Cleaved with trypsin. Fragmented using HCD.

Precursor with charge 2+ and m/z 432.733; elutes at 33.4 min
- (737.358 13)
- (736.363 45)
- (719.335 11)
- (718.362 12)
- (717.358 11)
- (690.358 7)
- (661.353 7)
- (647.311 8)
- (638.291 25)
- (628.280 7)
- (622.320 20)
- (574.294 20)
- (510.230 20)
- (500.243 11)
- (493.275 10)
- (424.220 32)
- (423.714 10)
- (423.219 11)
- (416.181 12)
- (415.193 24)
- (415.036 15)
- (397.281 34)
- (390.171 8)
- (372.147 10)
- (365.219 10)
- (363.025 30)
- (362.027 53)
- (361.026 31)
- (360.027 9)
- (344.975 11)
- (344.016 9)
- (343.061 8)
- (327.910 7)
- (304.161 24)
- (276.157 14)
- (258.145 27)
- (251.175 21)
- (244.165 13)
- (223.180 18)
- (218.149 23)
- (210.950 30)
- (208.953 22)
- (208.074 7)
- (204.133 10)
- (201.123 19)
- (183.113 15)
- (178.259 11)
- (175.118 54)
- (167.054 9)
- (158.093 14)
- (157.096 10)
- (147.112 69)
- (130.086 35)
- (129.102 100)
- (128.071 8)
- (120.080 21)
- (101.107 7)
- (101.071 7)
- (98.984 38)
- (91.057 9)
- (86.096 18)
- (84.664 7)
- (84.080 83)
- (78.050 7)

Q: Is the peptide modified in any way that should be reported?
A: No, none to report.

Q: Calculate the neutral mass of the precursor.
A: With 1.00728 as the proton mass, (m/z − 1.00728) × 2 = 863.451 Da.

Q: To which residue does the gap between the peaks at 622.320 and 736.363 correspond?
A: The gap amounts to 114.043; the matching residue is asparagine (N) at residue mass 114.043.

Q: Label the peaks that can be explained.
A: y1 (147.112), y2 (218.149), y3 (365.219), y4 (493.275), y5 (622.320), y6 (736.363), b4 (500.243), b5 (647.311), b6 (718.362), y1-H2O (129.102), y1-NH3 (130.086), y2-NH3 (201.123), y6-NH3 (719.335), a1 (101.107), a6 (690.358), precursor-NH3(2+) (424.220), internal-NEQ (372.147), immonium K-NH3 (84.080), immonium Q (101.071), immonium F (120.080)

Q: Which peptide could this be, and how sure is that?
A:
- KNEQFAK (confidence 0.99)